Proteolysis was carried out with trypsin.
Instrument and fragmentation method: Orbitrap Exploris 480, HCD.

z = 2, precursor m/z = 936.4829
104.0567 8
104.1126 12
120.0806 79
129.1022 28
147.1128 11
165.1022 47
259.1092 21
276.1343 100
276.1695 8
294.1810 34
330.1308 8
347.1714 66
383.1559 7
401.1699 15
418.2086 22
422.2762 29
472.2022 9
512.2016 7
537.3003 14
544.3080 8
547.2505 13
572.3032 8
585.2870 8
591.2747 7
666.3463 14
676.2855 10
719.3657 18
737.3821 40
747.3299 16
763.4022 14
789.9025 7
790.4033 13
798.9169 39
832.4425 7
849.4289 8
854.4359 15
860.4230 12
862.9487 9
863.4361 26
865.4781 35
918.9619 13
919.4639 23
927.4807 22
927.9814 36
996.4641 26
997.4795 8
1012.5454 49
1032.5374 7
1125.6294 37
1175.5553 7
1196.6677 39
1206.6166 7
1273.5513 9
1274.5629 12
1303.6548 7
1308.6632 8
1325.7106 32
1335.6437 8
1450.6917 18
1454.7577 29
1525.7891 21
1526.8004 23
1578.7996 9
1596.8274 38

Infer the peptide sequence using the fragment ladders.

The precursor ion (m/z 936.4829, charge 2+) has a neutral mass of 1870.951 Da.

Beginning at water plus a proton (19.018), read the y ions from the C-terminus:
y1 147.1128: +128.0950 = K
y2 294.1810: +147.0682 = F
y3 422.2762: +128.0952 = K
y4 537.3003: +115.0241 = D
y5 666.3463: +129.0460 = E
y6 737.3821: +71.0358 = A
y7 865.4781: +128.0960 = K
y8 1012.5454: +147.0673 = F
y9 1125.6294: +113.0840 = L/I
y10 1196.6677: +71.0383 = A
y11 1325.7106: +129.0429 = E
y12 1454.7577: +129.0471 = E
y13 1525.7891: +71.0314 = A
y14 1596.8274: +71.0383 = A
From the last y ion to the intact peptide (MH+): 275.13 = maybe F + Q, or K + M(+15.99); order not shown

Beginning at a proton (1.007), read the b ions from the N-terminus:
b2 276.1343: +275.1270 = maybe F + Q, or K + M(+15.99); order not shown
b3 347.1714: +71.0371 = A
b4 418.2086: +71.0372 = A
b5 547.2505: +129.0419 = E
b7 747.3299: +200.0794 = maybe A + E, or C + P; order not shown
b8 860.4230: +113.0931 = L/I
b? 1206.6166: +346.1936 = a gap, left open
b? 1450.6917: +244.0751 = maybe D + E, or M(+15.99) + P; order not shown
From the last b ion up to MH+ less water: 403.26 = a gap, left open

Sequence with mass gaps: [275.1270 Da]AAEEALFKAEDKFK. L stands for leucine or isoleucine, which have the same mass.

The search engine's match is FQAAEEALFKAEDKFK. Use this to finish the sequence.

275.1270 = FQ (calculated 275.127)
Calculated mass 1870.947 Da; observed 1870.951 Da.

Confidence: secure
Assignments: 147.1128: y1, 294.1810: y2, 422.2762: y3, 537.3003: y4, 666.3463: y5, 737.3821: y6, 865.4781: y7, 1012.5454: y8, 1125.6294: y9, 1196.6677: y10, 1325.7106: y11, 1454.7577: y12, 1525.7891: y13, 763.4022: y13^2, 1596.8274: y14, 798.9169: y14^2, 862.9487: y15^2, 276.1343: b2, 347.1714: b3, 418.2086: b4, 547.2505: b5, 747.3299: b7, 860.4230: b8, 1206.6166: b11, 1450.6917: b13, 863.4361: b15^2, 129.1022: y1-18, 276.1695: y2-18, 719.3657: y6-18, 790.4033: y14-17^2, 259.1092: b2-17, 927.4807: p-18^2, 330.1308: int. AEE, 401.1699: int. AAEE, 120.0806: immonium F, 927.9814: p-18^2 iso1, 1526.8004: y13 iso1